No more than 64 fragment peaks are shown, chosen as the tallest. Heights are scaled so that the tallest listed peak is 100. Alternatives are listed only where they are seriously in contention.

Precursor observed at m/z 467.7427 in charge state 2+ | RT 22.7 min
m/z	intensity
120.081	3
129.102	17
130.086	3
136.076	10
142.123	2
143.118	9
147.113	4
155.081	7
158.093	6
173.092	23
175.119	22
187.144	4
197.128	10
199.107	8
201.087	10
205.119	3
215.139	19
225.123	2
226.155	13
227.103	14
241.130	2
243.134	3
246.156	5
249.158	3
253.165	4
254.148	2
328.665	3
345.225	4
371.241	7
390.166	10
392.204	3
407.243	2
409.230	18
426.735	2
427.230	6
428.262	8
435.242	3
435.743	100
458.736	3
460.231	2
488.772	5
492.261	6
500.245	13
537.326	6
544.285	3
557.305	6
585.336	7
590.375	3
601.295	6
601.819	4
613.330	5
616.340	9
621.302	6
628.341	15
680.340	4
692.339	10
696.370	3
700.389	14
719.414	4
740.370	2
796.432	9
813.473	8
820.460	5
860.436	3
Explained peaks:
y(1): 175.119
y(3): 435.242
b(4): 500.245
b(5): 613.330
y(1)-NH3: 158.093
y(3)-CH4SO: 371.241
y(5)-CH4SO: 601.295
b(2)-NH3: 253.165
b(6)-CH4SO: 696.370
a(5): 585.336
p-CH4SO^2+: 435.743
p-H2O^2+: 458.736
Putative peptide: LRDDIM[Oxidation]R
Probability: 0.90
Mods: oxidation on M6; Chemical formula: C37H67N13O13S; Theoretical neutral mass: 933.4702 Da; Matched intensity: 34%; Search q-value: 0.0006; Order not shown by the fragments: L1-D4
Looks chimeric with: AEPEYLYKPHR, charge 3, m/z 468.24; its peaks: b(2) 201.087, y(3) 409.230, y(4) 537.326, y(5) 700.389, y(6) 813.473

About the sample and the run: Sample details: organism: Metallosphaera javensis; material: whole cells; treatment: none (host monoculture). The peptides come from proteins digested with trypsin. Mass spectrometer: Orbitrap Exploris 480. Fragmentation method: HCD.